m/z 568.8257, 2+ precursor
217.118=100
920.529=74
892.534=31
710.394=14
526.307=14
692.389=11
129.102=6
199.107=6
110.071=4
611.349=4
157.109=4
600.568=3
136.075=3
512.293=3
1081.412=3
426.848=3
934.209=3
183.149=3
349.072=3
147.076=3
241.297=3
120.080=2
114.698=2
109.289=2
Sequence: RGNVVPSPLPT (80%)
Precursor neutral mass: 1135.637 Da
Assigned peaks:
  217.12 y2
  526.31 b5
  710.39 b7
  920.53 b9
  199.11 y2-H2O
  692.39 b7-H2O
  892.53 a9

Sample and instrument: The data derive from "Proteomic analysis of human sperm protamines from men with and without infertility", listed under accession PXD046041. This one is from Homo sapiens. Enzymatic digestion was performed using chymotrypsin. The instrument was Orbitrap Fusion Lumos.